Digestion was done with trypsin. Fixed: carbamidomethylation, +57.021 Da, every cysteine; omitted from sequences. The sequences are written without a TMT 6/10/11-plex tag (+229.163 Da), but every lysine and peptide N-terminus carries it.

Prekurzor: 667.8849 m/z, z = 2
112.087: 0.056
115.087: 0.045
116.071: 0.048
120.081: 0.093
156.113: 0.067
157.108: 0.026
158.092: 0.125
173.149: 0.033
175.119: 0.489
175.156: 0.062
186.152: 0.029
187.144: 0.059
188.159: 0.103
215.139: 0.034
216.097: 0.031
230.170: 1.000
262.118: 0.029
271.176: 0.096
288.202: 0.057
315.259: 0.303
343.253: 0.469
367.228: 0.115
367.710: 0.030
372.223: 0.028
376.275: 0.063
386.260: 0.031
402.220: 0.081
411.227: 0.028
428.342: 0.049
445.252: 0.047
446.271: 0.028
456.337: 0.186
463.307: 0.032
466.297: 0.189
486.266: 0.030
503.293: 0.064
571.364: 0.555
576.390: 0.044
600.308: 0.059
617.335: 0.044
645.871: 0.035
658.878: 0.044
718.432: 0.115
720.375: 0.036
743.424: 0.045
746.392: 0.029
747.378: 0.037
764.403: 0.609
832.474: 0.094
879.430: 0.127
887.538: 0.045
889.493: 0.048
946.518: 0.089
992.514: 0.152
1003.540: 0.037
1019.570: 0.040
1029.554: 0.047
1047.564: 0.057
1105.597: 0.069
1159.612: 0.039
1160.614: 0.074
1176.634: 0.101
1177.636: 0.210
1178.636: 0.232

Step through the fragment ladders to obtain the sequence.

The uncharged mass of the precursor at m/z 667.8849 (2+) is 1333.755 Da.

y ladder from the C-terminus, baseline water + proton = 19.018:
y1 175.119: +156.101 = R
y2 288.202: +113.083 = L/I
y4 446.271: +158.069 = a mass that would fit A + S, or G + T
y5 503.293: +57.022 = G
y6 617.335: +114.042 = N
y7 764.403: +147.068 = F
y8 879.430: +115.027 = D
y9 992.514: +113.084 = L/I
Going from the last y ion to the whole peptide (MH+): 342.25 = L/I with the terminal +229.16

With a proton (1.007) as the starting point, the b ladder from the N-terminus reads:
b1 343.253: +342.246 = L/I with the terminal +229.16
b2 456.337: +113.084 = L/I
b3 571.364: +115.027 = D
b4 718.432: +147.068 = F
b5 832.474: +114.042 = N
b6 889.493: +57.019 = G
b7 946.518: +57.025 = G
b8 1047.564: +101.046 = T
The last b ion falls 269.19 short of MH+ minus water, which corresponds to a mass that would fit L/I + R

The peptide assignment is LIDFNGGTLR, for which the calculated mass is 1333.756 Da. Note that the steps do not separate L from I.

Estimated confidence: firm, 99%
What each peak is: tag ion 230.170 | y7 764.403 | b3 571.364 | y1 175.119 | b1 343.253 | a1 315.259 | b2 456.337 | y9 992.514 | y8 879.430 | y1-NH3 158.092 | b4 718.432 | y2-NH3 271.176 | b5 832.474 | immonium F 120.081 | b7 946.518 | y5 503.293 | int. TL-CO 187.144 | y6-NH3 600.308 | y2 288.202 | b8 1047.564 | immonium R-NH3 112.087 | a2 428.342 | b6 889.493 | b8-H2O 1029.554 | y6 617.335 | precursor-H2O^2 658.878 | a8 1019.570 | y7-NH3 747.378 | int. TL 215.139 | int. GGT 216.097 | y5-NH3 486.266 | int. FN 262.118 | y7-H2O 746.392 | y3-NH3 372.223 | y4 446.271 | y1-H2O 157.108